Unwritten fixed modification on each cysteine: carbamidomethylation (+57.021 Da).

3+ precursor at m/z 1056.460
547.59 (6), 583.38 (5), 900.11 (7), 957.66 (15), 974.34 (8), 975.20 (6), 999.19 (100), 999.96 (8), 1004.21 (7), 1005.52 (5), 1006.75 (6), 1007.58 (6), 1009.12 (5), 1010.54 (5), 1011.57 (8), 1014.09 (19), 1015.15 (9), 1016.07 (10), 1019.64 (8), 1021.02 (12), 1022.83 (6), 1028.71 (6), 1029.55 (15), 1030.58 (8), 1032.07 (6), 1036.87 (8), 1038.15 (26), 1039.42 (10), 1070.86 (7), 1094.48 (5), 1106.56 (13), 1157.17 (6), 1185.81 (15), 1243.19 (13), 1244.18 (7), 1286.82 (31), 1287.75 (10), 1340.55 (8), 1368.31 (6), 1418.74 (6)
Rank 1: DDTTYSDGTANLDTGADFAAAPDIDHLNDR
ID confidence: 90%
Modified residues: none
Monoisotopic mass: 3166.3599 Da
Matched intensity: 32%
Cleavages seen: 12 of 29
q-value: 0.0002
Measured neutral mass: 3166.358 Da
Stretches of unproven order: D1-T3, L12-D13, T14-A20, P22-R30
Peak annotations: 1094.48 [y9]; 583.38 [y10^2+]; 900.11 [y17^2+]; 1014.09 [y19^2+]; 1070.86 [y20^2+]; 1106.56 [y21^2+]; 1157.17 [y22^2+]; 1185.81 [y23^2+]; 1243.19 [y24^2+]; 1286.82 [y25^2+]; 1368.31 [y26^2+]; 1418.74 [y27^2+]; 957.66 [y18^2+ or b19-H2O^2+]

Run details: Proteolysis was carried out with trypsin. Fragmentation used: CID. Fragment tolerance: 0.5 m/z.